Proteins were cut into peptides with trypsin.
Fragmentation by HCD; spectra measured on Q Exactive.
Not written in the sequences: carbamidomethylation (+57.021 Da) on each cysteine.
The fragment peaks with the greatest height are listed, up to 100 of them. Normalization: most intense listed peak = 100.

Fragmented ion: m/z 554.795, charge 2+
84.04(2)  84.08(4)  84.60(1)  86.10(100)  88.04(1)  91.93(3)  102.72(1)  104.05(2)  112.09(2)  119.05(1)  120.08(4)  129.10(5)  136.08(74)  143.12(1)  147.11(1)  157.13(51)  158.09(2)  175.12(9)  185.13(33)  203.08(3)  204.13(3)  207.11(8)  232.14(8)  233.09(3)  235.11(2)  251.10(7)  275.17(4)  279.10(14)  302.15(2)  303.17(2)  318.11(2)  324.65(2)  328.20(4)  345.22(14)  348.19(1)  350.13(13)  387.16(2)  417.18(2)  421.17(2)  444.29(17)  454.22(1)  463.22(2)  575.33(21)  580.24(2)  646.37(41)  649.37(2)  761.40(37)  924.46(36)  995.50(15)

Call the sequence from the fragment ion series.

Given a precursor m/z of 554.795 and a charge of 2+, the neutral mass equals 1107.575 Da.

y ladder (C-terminus first), start = water + proton (19.018):
y1 175.12: +156.10 = R
y2 232.14: +57.02 = G
y3 345.22: +113.08 = L/I
y4 444.29: +99.07 = V
y5 575.33: +131.04 = M
y6 646.37: +71.04 = A
y7 761.40: +115.03 = D
y8 924.46: +163.06 = Y
y9 995.50: +71.04 = A
From the final y ion to the whole peptide (MH+): 113.08 = L/I

b ladder (N-terminus first), start = proton (1.007):
b2 185.13: +184.12 = a mass that would fit A + L/I
b3 348.19: +163.06 = Y
b4 463.22: +115.03 = D

The sequence assigned to this spectrum is LAYDAMVLGR, and its computed mass is 1107.575 Da. The ladders do not distinguish L from I.

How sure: very high
Fragment annotation: immonium L/I at 86.10 | immonium Y at 136.08 | a2 at 157.13 | y6 at 646.37 | y7 at 761.40 | y8 at 924.46 | b2 at 185.13 | y5 at 575.33 | y4 at 444.29 | y9 at 995.50 | internal-YD at 279.10 | y3 at 345.22 | internal-AYD at 350.13 | y1 at 175.12 | internal-AY-CO at 207.11 | y2 at 232.14 | internal-YD-CO at 251.10 | y3-NH3 at 328.20 | internal-AM at 203.08 | b4 at 463.22 | internal-DAM at 318.11 | internal-DAMV at 417.18 | y1-NH3 at 158.09 | immonium M at 104.05 | internal-AMV at 302.15 | internal-AY at 235.11 | internal-AYDA at 421.17 | immonium R-NH3 at 112.09 | immonium D at 88.04 | y8-NH3²⁺ at 454.22 | b3 at 348.19